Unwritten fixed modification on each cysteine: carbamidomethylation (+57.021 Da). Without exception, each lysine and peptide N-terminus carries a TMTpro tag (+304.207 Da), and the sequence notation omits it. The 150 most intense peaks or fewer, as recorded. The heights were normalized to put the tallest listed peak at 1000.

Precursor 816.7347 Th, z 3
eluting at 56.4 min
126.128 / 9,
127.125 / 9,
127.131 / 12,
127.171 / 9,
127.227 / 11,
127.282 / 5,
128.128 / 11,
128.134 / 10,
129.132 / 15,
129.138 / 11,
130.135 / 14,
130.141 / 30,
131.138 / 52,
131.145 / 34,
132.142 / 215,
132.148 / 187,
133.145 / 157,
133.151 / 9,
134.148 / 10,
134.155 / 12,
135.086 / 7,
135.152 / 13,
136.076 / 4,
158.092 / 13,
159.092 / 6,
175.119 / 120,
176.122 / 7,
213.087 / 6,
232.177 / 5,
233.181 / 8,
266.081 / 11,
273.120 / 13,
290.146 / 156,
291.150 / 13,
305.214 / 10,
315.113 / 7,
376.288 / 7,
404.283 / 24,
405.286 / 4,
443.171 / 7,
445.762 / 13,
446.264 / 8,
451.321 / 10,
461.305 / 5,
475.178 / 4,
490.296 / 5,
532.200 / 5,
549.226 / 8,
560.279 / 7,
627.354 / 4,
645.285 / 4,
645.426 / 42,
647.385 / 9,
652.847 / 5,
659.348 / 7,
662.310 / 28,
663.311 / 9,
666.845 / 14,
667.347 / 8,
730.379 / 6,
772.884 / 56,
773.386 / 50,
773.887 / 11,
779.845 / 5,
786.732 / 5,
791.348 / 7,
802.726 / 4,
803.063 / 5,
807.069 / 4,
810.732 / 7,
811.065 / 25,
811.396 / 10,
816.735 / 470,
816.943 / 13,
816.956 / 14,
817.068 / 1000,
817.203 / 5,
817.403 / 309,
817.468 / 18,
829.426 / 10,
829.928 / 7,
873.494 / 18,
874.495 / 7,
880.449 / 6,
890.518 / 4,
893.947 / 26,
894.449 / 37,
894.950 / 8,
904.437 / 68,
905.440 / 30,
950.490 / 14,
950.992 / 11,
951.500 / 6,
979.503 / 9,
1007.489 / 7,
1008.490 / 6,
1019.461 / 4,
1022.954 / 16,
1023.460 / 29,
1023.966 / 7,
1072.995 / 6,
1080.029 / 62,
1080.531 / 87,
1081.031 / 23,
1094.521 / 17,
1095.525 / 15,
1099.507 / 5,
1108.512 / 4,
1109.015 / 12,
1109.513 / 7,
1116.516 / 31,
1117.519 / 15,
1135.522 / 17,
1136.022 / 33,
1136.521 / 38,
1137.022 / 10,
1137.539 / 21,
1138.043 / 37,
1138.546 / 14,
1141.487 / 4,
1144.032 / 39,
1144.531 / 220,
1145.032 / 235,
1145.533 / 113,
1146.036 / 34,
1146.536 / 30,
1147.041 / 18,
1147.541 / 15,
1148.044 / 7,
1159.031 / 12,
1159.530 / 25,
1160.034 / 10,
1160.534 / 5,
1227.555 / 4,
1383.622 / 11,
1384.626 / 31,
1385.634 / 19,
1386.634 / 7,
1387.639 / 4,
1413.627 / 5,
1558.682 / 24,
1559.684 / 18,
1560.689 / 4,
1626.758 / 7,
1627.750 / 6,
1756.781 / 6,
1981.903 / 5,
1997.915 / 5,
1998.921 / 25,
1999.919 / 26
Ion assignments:
mz,ion
126.128,tag reporter
127.125,tag reporter
127.131,tag reporter
128.128,tag reporter
128.134,tag reporter
129.132,tag reporter
129.138,tag reporter
130.135,tag reporter
130.141,tag reporter
131.138,tag reporter
131.145,tag reporter
132.142,tag reporter
132.148,tag reporter
133.145,tag reporter
133.151,tag reporter
134.148,tag reporter
134.155,tag reporter
135.152,tag reporter
158.092,y1-NH3
159.092,immonium W
175.119,y1
176.122,y1 iso1
213.087,int PD
273.120,y2-NH3
290.146,y2
291.150,y2 iso1
305.214,tag ion
315.113,int PGC
376.288,a1
404.283,b1
405.286,b1 iso1
443.171,int PGCQ
445.762,b5(2+)
446.264,b5(2+) iso1
461.305,b2
475.178,y4-NH3
532.200,y5-NH3
549.226,y5
645.285,y6-NH3
647.385,b3
662.310,y6
663.311,y6 iso1
666.845,b9(2+)
667.347,b9(2+) iso1
772.884,b11(2+)
773.386,b11(2+) iso1
773.887,b11(2+) iso2
779.845,y14(2+)
791.348,y7
810.732,precursor-H2O(3+)
811.065,precursor-NH3(3+)
811.396,precursor-NH3(3+) iso1
816.735,precursor(3+)
817.068,precursor(3+) iso1
817.403,precursor(3+) iso2
829.426,b12(2+)
829.928,b12(2+) iso1
873.494,b5-NH3
874.495,b5-NH3 iso1
890.518,b5
893.947,b13(2+)
894.449,b13(2+) iso1
894.950,b13(2+) iso2
904.437,y8
905.440,y8 iso1
950.490,b14(2+)
950.992,b14(2+) iso1
951.500,b14(2+) iso2
1019.461,y9
1022.954,y18(2+)
1023.460,y18(2+) iso1
1023.966,y18(2+) iso2
1080.029,b17(2+)
1080.531,b17(2+) iso1
1081.031,b17(2+) iso2
1116.516,y10
1117.519,y10 iso1
1137.539,b18(2+)
1138.043,b18(2+) iso1
1138.546,b18(2+) iso2
1227.555,y11-NH3
1558.682,y14
1559.684,y14 iso1
1560.689,y14 iso2
Match: VGWSRPGCQPDLELGSDDR (confidence 99%)
PTMs: only the fixed ones; Chemical formula: C97[13C]7H163N29[15N]2O35S; Monoisotopic mass: 2447.1824 Da; Bond coverage: 12 of 18; Order not shown by the fragments: S4-R5, P6-Q9, G15-D17

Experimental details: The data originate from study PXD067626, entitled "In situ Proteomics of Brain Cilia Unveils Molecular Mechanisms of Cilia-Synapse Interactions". The material is from Mus musculus. The sample: extract: streptavidin-enriched biotinylated proteins; fraction: fraction 5. The digestion used trypsin. Fragmentation was done with HCD.